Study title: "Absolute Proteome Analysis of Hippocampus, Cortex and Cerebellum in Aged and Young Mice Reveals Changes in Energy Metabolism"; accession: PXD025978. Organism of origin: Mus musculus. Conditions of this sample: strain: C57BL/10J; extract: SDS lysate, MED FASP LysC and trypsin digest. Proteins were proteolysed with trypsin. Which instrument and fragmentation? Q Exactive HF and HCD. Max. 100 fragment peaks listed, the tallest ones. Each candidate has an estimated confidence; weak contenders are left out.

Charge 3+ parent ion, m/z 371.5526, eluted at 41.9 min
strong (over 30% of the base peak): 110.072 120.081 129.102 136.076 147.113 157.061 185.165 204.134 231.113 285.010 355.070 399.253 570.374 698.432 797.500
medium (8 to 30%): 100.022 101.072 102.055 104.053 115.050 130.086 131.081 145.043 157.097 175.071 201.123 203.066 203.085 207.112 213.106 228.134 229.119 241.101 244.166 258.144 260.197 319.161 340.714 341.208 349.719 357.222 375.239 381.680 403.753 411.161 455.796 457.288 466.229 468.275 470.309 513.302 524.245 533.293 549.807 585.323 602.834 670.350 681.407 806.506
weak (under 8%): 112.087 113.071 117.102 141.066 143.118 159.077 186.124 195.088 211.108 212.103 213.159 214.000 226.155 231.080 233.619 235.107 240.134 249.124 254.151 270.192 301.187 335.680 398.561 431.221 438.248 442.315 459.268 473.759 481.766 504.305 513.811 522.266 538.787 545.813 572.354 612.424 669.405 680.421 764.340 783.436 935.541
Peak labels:
129.102  y(1)-18
698.432  y(6)
399.253  y(7)^2+
570.374  y(5)
147.113  y(1)
797.500  y(7)
175.071  a(2)
455.796  y(8)^2+
130.086  y(1)-17
203.066  b(2)
341.208  y(6)-17^2+
681.407  y(6)-17
349.719  y(6)^2+
244.166  y(2)
457.288  y(4)
101.072  immonium Q
301.187  y(3)
112.087  immonium R-17
226.155  y(2)-18
504.305  y(9)-18^2+
Call: SDIVQLRGPK
Certainty: confident
Mods: none; Precursor mass error: +0.9 ppm; Explained intensity: 34%; Precursor neutral mass: 1111.636 Da; Residues the ladder does not order: S1-D2